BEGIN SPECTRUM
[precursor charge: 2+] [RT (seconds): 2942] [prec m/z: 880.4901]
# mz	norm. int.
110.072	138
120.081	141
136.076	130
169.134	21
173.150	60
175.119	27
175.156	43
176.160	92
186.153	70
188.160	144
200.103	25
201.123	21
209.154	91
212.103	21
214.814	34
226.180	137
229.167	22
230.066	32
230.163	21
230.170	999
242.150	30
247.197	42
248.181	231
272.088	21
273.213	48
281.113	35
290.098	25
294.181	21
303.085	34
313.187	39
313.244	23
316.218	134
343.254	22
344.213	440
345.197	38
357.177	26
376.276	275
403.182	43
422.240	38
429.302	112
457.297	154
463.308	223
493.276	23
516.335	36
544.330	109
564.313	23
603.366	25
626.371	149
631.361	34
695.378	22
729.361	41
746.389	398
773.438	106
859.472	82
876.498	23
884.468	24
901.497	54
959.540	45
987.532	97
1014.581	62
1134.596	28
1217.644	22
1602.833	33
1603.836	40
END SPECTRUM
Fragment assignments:
- 230.170: intact tag
- 344.213: b1
- 746.389: b5
- 376.276: y1
- 463.308: y2
- 457.297: b2
- 626.371: y3
- 120.081: immonium F
- 316.218: a1
- 136.076: immonium Y
- 429.302: a2
- 544.330: b3
- 773.438: y4
- 987.532: b7
- 859.472: b6
- 1014.581: y6
- 901.497: y5
- 959.540: a7
- 403.182: int LSSD
- 729.361: b5-NH3
- 516.335: a3
- 631.361: b4
- 242.150: int LQ
- 1134.596: b8
- 357.177: int DLQ
- 290.098: int SSD
- 603.366: a4
- 884.468: y5-NH3
- 201.123: int LS
- 272.088: int SSD-H2O
Possible sequences:
* (tmt)-NLSSDLQFYSK(tmt) [0.99]
Modifications: a TMT 6/10/11-plex tag on the N-terminus and a TMT 6/10/11-plex tag on K11
Molecular formula: C74[13C]8H128N16[15N]2O24
Monoisotopic mass: 1758.9558 Da
Bonds covered: 10 of 10
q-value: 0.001
From protein: Inositol-3-phosphate synthase 1 (INO1, Q8I3Y8)
Residues: 366-376
Organism: Plasmodium falciparum
Observed mass: 1758.966 Da
Residues the ladder does not order: none

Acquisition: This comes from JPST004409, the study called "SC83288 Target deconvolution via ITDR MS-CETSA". The sample was taken from Plasmodium falciparum. Sample conditions: run type: fraction series; material: live cells; treatment: SC83288 dose series and vehicle (DMSO); thermal challenge temperature: 37 °C; TMT channels: 10-point SC83288 concentration range and DMSO; fraction: 8. Cleavage enzyme: trypsin. Spectra from Q Exactive, fragmentation method HCD.